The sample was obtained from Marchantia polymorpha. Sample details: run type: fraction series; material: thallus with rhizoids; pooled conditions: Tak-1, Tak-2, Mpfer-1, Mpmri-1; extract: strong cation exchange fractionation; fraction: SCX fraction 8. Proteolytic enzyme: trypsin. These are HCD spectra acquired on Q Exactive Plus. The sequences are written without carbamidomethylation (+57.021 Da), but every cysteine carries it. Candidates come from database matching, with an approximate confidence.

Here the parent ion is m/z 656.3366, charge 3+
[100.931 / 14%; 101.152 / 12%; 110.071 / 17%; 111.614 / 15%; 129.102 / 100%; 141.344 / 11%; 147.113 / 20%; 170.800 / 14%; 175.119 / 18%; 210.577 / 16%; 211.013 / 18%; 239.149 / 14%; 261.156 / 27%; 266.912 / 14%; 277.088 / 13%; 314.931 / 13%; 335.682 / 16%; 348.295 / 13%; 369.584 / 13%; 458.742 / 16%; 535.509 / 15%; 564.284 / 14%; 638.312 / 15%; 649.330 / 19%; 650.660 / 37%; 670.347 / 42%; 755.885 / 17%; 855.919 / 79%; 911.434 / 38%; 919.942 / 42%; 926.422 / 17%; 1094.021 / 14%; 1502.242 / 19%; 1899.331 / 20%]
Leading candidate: KQAENSSRPEGLPPSQGGK [90%]
Mods: none
Molecular formula: C81H135N27O30
Calculated mass: 1965.9868 Da
Cleavages seen: 7 of 18
Observed mass: 1965.988 Da
Residues the ladder does not order: A3-E4, N5-E10, G11-L12, P13-Q16
Explained peaks:
  129.102 y1-H2O
  147.113 y1
  239.149 b2-H2O
  261.156 y3
  335.682 y7^2+
  564.284 b10^2+
  649.330 b12^2+
  650.660 prec-NH3^3+
  670.347 y7
  755.885 y15^2+
  855.919 y17^2+
  911.434 y18-NH3^2+
  919.942 y18^2+